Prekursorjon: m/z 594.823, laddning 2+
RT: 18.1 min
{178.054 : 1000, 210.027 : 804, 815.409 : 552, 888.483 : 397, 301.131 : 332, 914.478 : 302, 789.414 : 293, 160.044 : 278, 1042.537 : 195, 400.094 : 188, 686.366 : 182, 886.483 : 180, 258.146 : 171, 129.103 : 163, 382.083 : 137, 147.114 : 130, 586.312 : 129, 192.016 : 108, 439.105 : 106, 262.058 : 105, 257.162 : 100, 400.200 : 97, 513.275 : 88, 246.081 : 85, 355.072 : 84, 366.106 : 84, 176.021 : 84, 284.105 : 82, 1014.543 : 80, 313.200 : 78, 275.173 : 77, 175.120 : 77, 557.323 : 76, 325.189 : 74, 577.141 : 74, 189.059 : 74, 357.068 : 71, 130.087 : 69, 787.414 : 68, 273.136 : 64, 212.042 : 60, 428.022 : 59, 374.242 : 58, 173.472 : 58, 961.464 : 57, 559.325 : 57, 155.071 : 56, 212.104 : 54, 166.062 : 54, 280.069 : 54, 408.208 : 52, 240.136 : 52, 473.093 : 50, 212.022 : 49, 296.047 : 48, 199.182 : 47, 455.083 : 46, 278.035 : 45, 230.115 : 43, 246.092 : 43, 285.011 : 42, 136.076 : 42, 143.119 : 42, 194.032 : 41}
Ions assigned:
147.114 y(1)
275.173 y(2)
374.242 y(3)
313.200 b(3)
557.323 b(5)
686.366 b(6)
815.409 b(7)
408.208 b(7)^2+
914.478 b(8)
1042.537 b(9)
129.103 y(1)-H2O
130.087 y(1)-NH3
257.162 y(2)-H2O
258.146 y(2)-NH3
787.414 a(7)
886.483 a(8)
1014.543 a(9)
586.312 p-NH3^2+
Interpretation: RGVPFEEVQK
Posterior probability: 99%
Modifications: none | Share of listed intensity explained: 31% | Bond coverage: 6 of 9 | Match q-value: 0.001 | Taxon: Kuenenia stuttgartiensis | Precursor neutral mass: 1187.631 Da | Stretches of unproven order: R1-V3, P4-F5

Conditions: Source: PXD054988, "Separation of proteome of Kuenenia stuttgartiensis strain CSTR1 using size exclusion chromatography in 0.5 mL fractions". The analysed material came from Candidatus Kuenenia stuttgartensis. Sample conditions: run type: fraction series; strain: CSTR1; material: cell extract; extract: size exclusion fraction F17 (0.5 mL); fraction: F17. Proteolytic enzyme: trypsin. Tandem mass spectra were obtained on Orbitrap Fusion by means of HCD fragmentation.